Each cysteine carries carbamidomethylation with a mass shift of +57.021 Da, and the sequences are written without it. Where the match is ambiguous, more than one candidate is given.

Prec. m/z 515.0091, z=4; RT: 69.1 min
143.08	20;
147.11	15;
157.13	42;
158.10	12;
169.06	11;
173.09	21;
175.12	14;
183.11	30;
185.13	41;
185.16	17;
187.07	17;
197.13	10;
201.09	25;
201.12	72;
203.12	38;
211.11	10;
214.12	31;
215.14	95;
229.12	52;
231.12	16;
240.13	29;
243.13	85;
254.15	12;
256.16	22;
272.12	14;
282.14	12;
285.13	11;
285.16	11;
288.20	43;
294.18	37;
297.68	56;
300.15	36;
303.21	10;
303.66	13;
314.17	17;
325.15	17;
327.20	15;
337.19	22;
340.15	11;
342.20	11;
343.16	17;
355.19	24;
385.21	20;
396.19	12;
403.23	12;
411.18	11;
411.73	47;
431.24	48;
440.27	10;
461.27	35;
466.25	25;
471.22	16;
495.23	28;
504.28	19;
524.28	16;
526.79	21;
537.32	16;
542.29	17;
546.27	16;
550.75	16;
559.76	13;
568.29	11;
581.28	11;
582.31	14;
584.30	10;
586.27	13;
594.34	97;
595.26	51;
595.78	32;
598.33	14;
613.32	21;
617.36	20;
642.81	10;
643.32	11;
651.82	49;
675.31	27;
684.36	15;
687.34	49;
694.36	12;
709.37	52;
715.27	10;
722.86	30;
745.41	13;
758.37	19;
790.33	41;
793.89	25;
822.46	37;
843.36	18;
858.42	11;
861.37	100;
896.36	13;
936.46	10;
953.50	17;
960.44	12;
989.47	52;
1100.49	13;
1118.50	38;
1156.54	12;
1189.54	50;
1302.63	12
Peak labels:
| m/z | ion |
|---|---|
| 147.11 | y1 +K |
| 294.18 | y2 +F |
| 431.24 | y3 +H |
| 546.27 | y4 +D |
| 675.31 | y5 +E |
| 790.33 | y6 +D |
| 861.37 | y7 +A |
| 989.47 | y8 +K |
| 495.23 | y8^2+ |
| 1118.50 | y9 +E |
| 559.76 | y9^2+ |
| 1189.54 | y10 +A |
| 1302.63 | y11 +L |
| 651.82 | y11^2+ |
| 687.34 | y12^2+ +A |
| 722.86 | y13^2+ +A |
| 758.37 | y14^2+ +A |
| 793.89 | y15^2+ +A |
| 858.42 | y16^2+ +E |
| 243.13 | b2 +LE |
| 342.20 | b3 +V |
| 613.32 | b6 +EAA |
| 684.36 | b7 +A |
| 843.36 | y7-H2O |
| 1100.49 | y9-H2O |
| 550.75 | y9-H2O^2+ |
| 586.27 | y10-H2O^2+ |
| 642.81 | y11-H2O^2+ |
| 215.14 | a2 |
| 214.12 | int AAA |
| 256.16 | int AAL |
| 272.12 | int EAA |
| 314.17 | int LAE |
| 327.20 | int AAAL |
| 343.16 | int EAAA |
| 385.21 | int ALAE |
| 643.32 | y11-H2O^2+ isotope |
Top candidate: LEVEAAAALAEKADEDHFK
Match confidence: 0.99
Other contenders: nothing close
Mods: none | Formula: C90H141N23O32 | Mass error: -1.9 ppm | Cleavages seen: 17 of 18 | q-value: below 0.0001 | Precursor neutral mass: 2056.007 Da | Stretches of unproven order: L1-E2
Likely also present: EGLMTTIHAYTGDQMVLDGPHRK, charge 5, m/z 514.86; its peaks: b2 187.07, b3 300.15, y2 303.21, y3 440.27, y4 537.32, y5 594.34, y6 709.37, y7 822.46

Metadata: Species sampled: Streptococcus mutans serotype C. Conditions of this sample: material: cytoplasmic membrane; medium: Terleckyj defined medium; genotype: wild type. Protein digestion was performed with trypsin. The instrument in this experiment was Q Exactive HF.